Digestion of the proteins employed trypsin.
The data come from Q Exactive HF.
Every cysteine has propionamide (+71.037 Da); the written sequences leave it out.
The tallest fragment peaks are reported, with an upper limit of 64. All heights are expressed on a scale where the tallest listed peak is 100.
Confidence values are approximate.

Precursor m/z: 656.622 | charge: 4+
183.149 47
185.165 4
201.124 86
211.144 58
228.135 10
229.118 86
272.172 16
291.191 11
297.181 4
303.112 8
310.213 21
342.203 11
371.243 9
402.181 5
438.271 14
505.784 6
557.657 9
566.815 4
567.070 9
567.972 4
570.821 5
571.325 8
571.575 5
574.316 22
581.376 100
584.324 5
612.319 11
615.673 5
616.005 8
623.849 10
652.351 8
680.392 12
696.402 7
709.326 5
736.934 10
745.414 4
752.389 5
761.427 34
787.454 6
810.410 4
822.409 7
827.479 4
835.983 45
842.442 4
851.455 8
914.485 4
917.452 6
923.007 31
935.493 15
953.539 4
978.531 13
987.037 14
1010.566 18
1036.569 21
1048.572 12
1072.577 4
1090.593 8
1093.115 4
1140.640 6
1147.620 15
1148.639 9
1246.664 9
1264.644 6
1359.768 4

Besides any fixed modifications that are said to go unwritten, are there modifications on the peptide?
No modification to report.

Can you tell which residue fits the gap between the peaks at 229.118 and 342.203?
The residue mass of leucine or isoleucine (L/I) is 113.084, which matches the gap of 113.085.

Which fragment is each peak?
[(272.172, "y2"), (371.243, "y3"), (581.376, "y5"), (291.191, "y5^2+"), (696.402, "y6"), (953.539, "y8"), (1010.566, "y9"), (505.784, "y9^2+"), (1147.620, "y10"), (574.316, "y10^2+"), (623.849, "y11^2+"), (1359.768, "y12"), (680.392, "y12^2+"), (736.934, "y13^2+"), (787.454, "y14^2+"), (557.657, "y15^3+"), (923.007, "y16^2+"), (615.673, "y16^3+"), (987.037, "y17^2+"), (1036.569, "y18^2+"), (1093.115, "y19^2+"), (761.427, "y20^3+"), (571.325, "y20^4+"), (229.118, "b2"), (342.203, "b3"), (827.479, "y15-NH3^2+"), (914.485, "y16-NH3^2+"), (978.531, "y17-NH3^2+"), (935.493, "b8-H2O"), (201.124, "a2"), (183.149, "internal LP-CO"), (211.144, "internal LP"), (228.135, "internal VQ"), (303.112, "internal QC"), (310.213, "internal PLV"), (402.181, "internal VQC"), (438.271, "internal PLVQ"), (612.319, "internal PLVQC"), (571.575, "y20^4+ isotope"), (616.005, "y16^3+ isotope")]

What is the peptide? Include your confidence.
DLLPLVQCPTLIVHGEKDPLVPR
Estimated confidence: 0.99